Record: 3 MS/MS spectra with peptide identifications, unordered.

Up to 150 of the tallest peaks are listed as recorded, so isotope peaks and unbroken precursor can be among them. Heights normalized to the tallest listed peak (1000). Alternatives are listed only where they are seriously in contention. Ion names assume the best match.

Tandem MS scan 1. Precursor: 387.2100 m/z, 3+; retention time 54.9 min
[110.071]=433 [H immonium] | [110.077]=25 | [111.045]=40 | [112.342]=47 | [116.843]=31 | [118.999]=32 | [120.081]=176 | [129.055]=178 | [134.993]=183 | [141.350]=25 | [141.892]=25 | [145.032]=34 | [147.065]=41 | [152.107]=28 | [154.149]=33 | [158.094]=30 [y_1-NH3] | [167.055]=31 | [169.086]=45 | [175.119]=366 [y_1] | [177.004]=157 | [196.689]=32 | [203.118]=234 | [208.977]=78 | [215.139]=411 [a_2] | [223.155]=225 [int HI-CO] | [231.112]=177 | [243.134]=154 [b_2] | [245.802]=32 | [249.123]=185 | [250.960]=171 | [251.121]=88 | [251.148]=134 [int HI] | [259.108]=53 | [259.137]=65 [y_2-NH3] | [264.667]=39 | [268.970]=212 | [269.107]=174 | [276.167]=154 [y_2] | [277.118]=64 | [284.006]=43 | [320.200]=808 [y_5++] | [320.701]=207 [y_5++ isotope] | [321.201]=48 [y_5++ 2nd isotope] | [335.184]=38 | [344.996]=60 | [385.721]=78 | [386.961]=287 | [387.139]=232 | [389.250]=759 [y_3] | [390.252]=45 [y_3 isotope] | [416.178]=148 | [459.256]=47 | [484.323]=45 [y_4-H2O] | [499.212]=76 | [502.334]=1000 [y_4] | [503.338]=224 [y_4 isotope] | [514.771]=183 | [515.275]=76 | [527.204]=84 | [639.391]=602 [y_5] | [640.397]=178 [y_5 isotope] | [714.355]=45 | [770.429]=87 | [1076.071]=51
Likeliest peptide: IQ(+0.98)DYHILTR, probability 98%
Formula: C52H82N14O16
Organism: Homo sapiens

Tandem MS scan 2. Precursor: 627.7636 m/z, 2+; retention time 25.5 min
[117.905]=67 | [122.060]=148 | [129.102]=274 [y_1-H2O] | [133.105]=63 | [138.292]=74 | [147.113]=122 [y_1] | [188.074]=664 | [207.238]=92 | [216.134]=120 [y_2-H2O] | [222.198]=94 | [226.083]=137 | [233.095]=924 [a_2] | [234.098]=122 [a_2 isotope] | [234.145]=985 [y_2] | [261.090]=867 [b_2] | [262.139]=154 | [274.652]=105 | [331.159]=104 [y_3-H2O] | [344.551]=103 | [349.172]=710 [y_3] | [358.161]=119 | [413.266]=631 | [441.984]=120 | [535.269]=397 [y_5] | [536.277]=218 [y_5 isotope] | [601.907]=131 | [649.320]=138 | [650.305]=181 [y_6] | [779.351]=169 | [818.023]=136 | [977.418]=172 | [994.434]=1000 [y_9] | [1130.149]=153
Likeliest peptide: MENTEN(+0.98)SVDSK, probability 98%
Formula: C48H79N13O24S
Organism: Homo sapiens

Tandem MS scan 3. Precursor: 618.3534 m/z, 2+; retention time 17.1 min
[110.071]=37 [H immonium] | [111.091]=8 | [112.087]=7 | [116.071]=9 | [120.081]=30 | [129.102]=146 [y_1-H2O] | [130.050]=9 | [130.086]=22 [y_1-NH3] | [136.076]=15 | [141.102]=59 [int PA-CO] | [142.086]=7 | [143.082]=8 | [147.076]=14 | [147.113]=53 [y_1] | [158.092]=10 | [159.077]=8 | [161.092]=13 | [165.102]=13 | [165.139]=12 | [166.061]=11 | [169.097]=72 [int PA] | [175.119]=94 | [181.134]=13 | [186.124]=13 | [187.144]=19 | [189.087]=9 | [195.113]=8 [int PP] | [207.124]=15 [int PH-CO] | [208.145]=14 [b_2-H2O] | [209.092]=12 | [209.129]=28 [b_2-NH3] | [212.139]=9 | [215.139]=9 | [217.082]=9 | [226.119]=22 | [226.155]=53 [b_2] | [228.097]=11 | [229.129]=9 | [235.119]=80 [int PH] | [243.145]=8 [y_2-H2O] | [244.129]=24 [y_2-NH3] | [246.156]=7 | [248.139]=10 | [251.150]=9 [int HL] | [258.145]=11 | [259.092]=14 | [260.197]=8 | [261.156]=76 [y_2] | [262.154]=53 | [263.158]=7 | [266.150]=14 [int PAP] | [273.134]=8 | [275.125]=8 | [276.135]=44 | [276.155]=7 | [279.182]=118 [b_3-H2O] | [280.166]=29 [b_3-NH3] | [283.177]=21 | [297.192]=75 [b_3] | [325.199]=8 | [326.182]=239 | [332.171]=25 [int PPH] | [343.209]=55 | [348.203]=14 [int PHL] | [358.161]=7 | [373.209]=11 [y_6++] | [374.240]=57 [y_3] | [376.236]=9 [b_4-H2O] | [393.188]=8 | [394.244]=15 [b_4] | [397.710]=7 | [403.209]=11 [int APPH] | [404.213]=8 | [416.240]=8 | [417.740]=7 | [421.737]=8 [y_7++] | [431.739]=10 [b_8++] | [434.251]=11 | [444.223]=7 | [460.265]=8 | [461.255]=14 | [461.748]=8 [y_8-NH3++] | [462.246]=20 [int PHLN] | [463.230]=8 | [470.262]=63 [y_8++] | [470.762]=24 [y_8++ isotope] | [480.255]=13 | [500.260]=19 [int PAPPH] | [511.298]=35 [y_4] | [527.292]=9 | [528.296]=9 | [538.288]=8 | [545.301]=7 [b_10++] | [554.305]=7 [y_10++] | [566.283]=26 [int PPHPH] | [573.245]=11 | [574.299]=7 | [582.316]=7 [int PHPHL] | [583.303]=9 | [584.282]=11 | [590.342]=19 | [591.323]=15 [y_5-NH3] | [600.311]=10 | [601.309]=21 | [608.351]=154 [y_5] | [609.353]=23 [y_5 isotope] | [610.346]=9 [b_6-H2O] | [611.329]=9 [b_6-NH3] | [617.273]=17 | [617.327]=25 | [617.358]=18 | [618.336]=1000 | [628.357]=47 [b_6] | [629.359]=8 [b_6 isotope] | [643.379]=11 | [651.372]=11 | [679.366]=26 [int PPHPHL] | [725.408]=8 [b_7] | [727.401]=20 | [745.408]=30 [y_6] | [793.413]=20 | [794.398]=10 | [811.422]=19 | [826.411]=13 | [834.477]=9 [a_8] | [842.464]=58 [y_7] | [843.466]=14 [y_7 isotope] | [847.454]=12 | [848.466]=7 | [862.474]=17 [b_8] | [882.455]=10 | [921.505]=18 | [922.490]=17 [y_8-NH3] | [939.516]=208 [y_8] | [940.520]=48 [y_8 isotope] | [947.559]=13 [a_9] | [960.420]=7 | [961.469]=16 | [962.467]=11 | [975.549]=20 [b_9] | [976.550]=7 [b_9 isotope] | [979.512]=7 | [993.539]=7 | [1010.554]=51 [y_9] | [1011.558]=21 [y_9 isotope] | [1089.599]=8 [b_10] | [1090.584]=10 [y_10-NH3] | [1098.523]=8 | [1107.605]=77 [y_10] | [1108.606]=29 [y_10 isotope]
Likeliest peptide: KPAPPHPHLNK, probability 99%
Formula: C57H90N18O13
Organism: Homo sapiens

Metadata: The origin of the sample is Homo sapiens. Protein cleavage by trypsin. The data were collected using HCD fragmentation.